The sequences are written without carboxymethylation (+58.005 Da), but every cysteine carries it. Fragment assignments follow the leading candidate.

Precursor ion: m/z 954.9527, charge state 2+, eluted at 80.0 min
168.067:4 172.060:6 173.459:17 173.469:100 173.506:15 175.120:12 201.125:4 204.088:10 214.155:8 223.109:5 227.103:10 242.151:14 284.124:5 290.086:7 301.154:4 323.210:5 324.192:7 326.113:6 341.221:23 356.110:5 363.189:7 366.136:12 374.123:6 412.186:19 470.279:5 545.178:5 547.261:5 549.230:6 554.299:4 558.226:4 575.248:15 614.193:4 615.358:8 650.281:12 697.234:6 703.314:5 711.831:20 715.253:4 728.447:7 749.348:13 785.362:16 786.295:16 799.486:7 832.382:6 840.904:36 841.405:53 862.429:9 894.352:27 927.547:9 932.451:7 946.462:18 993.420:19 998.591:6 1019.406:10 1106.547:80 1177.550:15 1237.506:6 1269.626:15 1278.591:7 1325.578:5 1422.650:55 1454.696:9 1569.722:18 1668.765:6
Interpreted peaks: 175.120 = y(1); 549.230 = y(5); 650.281 = y(6); 749.348 = y(7); 862.429 = y(8); 1106.547 = y(10); 1269.626 = y(11); 1454.696 = y(13); 840.904 = y(15)++; 832.382 = y(15)-NH3++; 785.362 = b(7)-H2O; 201.125 = a(2); 946.462 = parent-NH3++; 284.124 = internal-PEG; 412.186 = internal-PEGQ; 575.248 = internal-PEGQY; 841.405 = y(15)++ isotope
Candidates:
1. EVPEGQYPFIVTSDDGR 99%
Mods: none
Chemical formula: C84H125N21O30
Calculated monoisotopic mass: 1907.8901 Da
Error: +0.4 ppm
Matched intensity: 37%
Bonds covered: 9 of 16

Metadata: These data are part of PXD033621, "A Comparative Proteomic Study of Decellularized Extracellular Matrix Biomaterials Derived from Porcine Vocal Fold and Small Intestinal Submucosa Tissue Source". The sample under study is from Sus scrofa. Sample conditions: material: small intestinal submucosa; treatment: decellularized (commercial). The protein sample was treated with trypsin for digestion. The instrument in this experiment was Orbitrap Fusion.